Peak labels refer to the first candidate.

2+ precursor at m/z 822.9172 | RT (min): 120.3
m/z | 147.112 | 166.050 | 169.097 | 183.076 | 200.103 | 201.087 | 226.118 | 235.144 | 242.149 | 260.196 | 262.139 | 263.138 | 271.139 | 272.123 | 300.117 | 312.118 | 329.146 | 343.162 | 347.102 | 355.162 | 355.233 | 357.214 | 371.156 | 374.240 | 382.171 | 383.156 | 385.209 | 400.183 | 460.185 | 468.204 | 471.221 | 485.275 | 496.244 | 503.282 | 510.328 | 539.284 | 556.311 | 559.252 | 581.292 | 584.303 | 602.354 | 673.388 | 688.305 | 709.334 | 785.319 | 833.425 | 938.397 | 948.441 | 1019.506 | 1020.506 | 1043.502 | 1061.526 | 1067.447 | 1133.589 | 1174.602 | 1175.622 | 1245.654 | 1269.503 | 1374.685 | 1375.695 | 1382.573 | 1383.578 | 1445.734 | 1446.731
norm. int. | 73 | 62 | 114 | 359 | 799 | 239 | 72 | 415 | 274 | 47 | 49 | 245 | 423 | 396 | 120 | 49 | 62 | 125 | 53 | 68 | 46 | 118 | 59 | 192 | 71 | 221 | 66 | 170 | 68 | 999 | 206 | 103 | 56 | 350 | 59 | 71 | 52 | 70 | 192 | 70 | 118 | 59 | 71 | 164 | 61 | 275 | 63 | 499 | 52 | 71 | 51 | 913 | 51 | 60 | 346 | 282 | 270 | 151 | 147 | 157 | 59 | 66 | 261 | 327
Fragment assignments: y1 +K = 147.112, y2 +I = 260.196, y3 +N = 374.240, y4 +E = 503.282, y5 +V = 602.354, y6 +A = 673.388, y7 +C[+57.0215] = 833.425, y8 +D = 948.441, y9 +L = 1061.526, y10 +I = 1174.602, y11 +A = 1245.654, y12 +E = 1374.685, y13 +A = 1445.734, b2 +AQ = 200.103, b3 +A = 271.139, b4 +E = 400.183, b5 +A = 471.221, b6 +I = 584.303, y3-NH3 = 357.214, y4-H2O = 485.275, b2-NH3 = 183.076, b4-H2O = 382.171, b4-NH3 = 383.156, a6 = 556.311, internal AE = 201.087, internal AEA = 272.123, internal QAE = 329.146, internal VEN = 343.162, internal DC[+57.0215]A = 347.102, internal AEAI = 385.209, internal LDC[+57.0215]A = 460.185, y12 13C = 1375.695, y13 13C = 1446.731
ID: AQAEAILDC[+57.0215]AVENIK
Reliability: near certain
Alternative assignments: none in contention
Mods: carbamidomethylation on C9; Elemental formula: C69H117N19O25S; Theoretical neutral mass: 1643.8189 Da; Precursor mass error: +0.6 ppm; Explained intensity: 64%; Cleavages seen: 13 of 14; Source protein: DNA-binding protein (B9G79_02555, A0A1Z3N4X0); Position in protein: 19-33; Species: Bdellovibrio bacteriovorus; Neutral mass: 1643.820 Da; Residues whose order the peaks leave open: A1-Q2

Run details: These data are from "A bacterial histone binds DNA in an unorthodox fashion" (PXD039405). Sample conditions: organism: Bdellovibrio bacteriovorus; material: cells; extract: whole cell extract; method: Q Exactive, HCD, 120 min gradient. Protease: trypsin. The experiment used HCD for fragmentation.